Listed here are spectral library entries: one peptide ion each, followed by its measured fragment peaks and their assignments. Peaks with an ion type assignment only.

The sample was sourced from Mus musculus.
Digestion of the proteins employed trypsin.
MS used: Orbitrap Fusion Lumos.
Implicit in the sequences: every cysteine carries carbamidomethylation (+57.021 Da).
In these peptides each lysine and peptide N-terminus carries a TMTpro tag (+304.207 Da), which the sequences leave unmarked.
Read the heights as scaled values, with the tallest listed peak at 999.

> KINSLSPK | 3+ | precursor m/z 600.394
274.6902:90 = y2²⁺
305.2158:679 = intact tag
369.2616:186 = b1²⁺
451.3231:596 = y1
526.3417:236 = b4²⁺
548.3752:999 = y2
582.8768:96 = b5²⁺
617.3917:94 = y3-H2O
626.3969:132 = b6²⁺
635.4040:347 = y3
731.4621:139 = y4-NH3
737.5145:99 = b1
748.4778:108 = y4
835.5073:117 = y5
1051.6688:90 = b4
Probability correct: 0.99

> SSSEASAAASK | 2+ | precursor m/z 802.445
305.2157:678 = intact tag
392.2469:334 = b1
451.3252:374 = y1
538.3516:835 = y2
566.3179:203 = b3
609.3937:703 = y3
667.3640:305 = a4
680.4321:669 = y4
695.3580:844 = b4
751.4691:301 = y5
766.3951:659 = b5
838.4949:366 = y6
853.4208:952 = b6
906.4404:325 = b7-H2O
909.5449:542 = y7
924.4660:885 = b7
995.4953:999 = b8
1066.5504:548 = b9
Probability correct: 0.99

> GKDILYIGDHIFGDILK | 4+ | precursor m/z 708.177
110.0717:999 = H immonium
120.0817:35 = F immonium
136.0763:97 = Y immonium
223.1559:45 = int. HI-CO
251.1520:28 = int. HI
286.1416:25 = int. IGD
305.2161:42 = intact tag
310.1149:43 = int. GDH
320.1259:38 = int. FGD
423.2014:25 = int. IGDH
451.3221:284 = y1
455.2889:210 = b3²⁺
511.8318:178 = b4²⁺
564.4063:231 = y2
568.3732:433 = b5²⁺
574.3367:139 = b10³⁺
649.9052:447 = b6²⁺
677.4933:120 = y3
706.4467:145 = b7²⁺
718.4069:46 = b14³⁺
734.9587:71 = b8²⁺
792.4722:792 = b9²⁺
849.5406:149 = y5
861.0023:32 = b10²⁺
861.5047:42 = b10²⁺ M+1
996.6068:177 = y6
1109.6932:25 = y7
Probability correct: 0.99